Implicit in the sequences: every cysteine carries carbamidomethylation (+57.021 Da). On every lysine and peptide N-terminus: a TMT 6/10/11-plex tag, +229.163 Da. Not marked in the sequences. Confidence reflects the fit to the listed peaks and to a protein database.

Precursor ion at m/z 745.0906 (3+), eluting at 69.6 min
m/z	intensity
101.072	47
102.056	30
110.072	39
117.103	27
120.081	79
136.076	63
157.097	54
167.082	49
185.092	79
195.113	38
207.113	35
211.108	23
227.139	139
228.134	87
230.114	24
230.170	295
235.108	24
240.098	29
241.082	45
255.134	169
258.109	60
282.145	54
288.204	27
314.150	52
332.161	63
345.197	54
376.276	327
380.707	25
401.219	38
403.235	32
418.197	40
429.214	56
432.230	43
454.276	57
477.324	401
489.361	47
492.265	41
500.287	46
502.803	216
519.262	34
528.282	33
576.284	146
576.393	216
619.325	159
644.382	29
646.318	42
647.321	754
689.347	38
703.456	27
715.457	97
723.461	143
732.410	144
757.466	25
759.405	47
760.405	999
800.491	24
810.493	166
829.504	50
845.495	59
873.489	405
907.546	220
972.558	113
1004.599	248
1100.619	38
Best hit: DSSGALIVQEPPSFVTK, probability 0.99
Chemical formula: C95[13C]8H167N21[15N]2O31 | Calculated monoisotopic mass: 2232.2407 Da | Precursor mass error: +4.1 ppm | Intensity explained: 84% | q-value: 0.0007
Annotated peaks: immonium Q = 101.072 | immonium E = 102.056 | immonium F = 120.081 | internal PS-CO = 157.097 | internal PS-H2O = 167.082 | internal PS = 185.092 | internal PP = 195.113 | internal SF-CO = 207.113 | internal VQ = 228.134 | internal QE-CO = 230.114 | cleaved tag = 230.170 | internal SF = 235.108 | internal QE-H2O = 240.098 | internal QE = 258.109 | internal PPS = 282.145 | internal PSF-H2O = 314.150 | internal PSF = 332.161 | b1 = 345.197 | y1 = 376.276 | internal PPSF = 429.214 | b2 = 432.230 | y6 2+ = 454.276 | y2 = 477.324 | y7 2+ = 502.803 | b3 = 519.262 | internal PPSFV = 528.282 | b4 = 576.284 | y3 = 576.393 | a5 = 619.325 | b5 = 647.321 | y4 = 723.461 | a6 = 732.410 | b6 = 760.405 | y5 = 810.493 | a7 = 845.495 | b7 = 873.489 | y6 = 907.546 | b8 = 972.558 | y7 = 1004.599 | b9 = 1100.619

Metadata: The sample derives from Mus musculus. Digestion protease: trypsin. Instrument of acquisition: Q Exactive HF.